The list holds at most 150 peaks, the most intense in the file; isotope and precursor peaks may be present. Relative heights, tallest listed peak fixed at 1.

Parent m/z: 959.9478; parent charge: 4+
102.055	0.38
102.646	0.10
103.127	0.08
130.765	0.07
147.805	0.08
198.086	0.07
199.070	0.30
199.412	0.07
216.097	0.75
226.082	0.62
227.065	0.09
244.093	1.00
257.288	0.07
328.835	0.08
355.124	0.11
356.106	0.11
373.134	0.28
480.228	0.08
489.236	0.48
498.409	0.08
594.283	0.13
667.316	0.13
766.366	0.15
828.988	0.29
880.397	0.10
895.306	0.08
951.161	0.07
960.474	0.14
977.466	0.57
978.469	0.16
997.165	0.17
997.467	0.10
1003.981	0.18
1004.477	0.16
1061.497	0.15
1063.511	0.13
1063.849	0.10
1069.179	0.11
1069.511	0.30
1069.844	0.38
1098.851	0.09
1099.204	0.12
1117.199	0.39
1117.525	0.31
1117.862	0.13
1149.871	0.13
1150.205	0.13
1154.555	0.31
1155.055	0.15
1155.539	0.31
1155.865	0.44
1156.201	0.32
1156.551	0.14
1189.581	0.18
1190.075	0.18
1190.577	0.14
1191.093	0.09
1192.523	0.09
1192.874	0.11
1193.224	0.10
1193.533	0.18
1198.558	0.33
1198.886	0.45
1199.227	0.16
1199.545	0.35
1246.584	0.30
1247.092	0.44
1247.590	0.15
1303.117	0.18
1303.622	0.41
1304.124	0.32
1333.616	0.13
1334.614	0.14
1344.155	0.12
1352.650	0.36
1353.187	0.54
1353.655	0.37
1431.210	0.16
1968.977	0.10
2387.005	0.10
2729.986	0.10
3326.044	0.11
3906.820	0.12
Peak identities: 594.28: y6 | 766.37: y8 +TA | 880.40: y9 +N | 977.47: y10 +P | 489.24: y10²⁺ | 1333.62: y14 | 667.32: y14²⁺ | 1003.98: y20²⁺ | 1061.50: y21²⁺ +D | 1189.58: y24²⁺ +AGK | 1246.58: y25²⁺ +N | 1303.12: y26²⁺ +I | 1352.65: y27²⁺ +V | 997.17: y30³⁺ +EGV | 1069.18: y32³⁺ +SE | 1117.20: y34³⁺ +GS | 1155.54: y35³⁺ +D | 1198.56: y36³⁺ +E | 244.09: b2 +NE | 373.13: b3 +E | 480.23: y10-H2O²⁺ | 1344.16: y27-NH3²⁺ | 226.08: b2-H2O | 227.07: b2-NH3 | 355.12: b3-H2O | 356.11: b3-NH3 | 216.10: a2 | 102.06: imm. E | 978.47: y10 13C | 1004.48: y20²⁺ 13C | 1069.51: y32³⁺ 13C | 1069.84: y32³⁺ 13C2 | 1117.53: y34³⁺ 13C | 1117.86: y34³⁺ 13C2 | 1155.87: y35³⁺ 13C | 1156.20: y35³⁺ 13C2 | 1190.08: y24²⁺ 13C | 1190.58: y24²⁺ 13C2 | 1198.89: y36³⁺ 13C | 1199.23: y36³⁺ 13C2 | 1247.09: y25²⁺ 13C | 1247.59: y25²⁺ 13C2 | 1303.62: y26²⁺ 13C | 1304.12: y26²⁺ 13C2 | 1334.61: y14 13C
Call: NEEDGSSEEGVVINAGKDSTSRELPSATPNTAGSSSTR 0.90
Formula: C152H250N48O68
Theoretical neutral mass: 3835.7580 Da
Cleavages seen: 16 of 37
Protein's organism: Homo sapiens
Measured neutral mass: 3835.762 Da
Order taken from the database: N1-E2, G5-S6, S7-E8, E9-V11, A15-K17, S19-L24, P25-T28, T31-A32, G33-R38

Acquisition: Source organism: Homo sapiens. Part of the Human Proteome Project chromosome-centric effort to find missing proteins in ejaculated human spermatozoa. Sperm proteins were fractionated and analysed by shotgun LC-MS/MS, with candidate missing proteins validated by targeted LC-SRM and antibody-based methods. The sample: material: ejaculated spermatozoa. Dissociation method: HCD.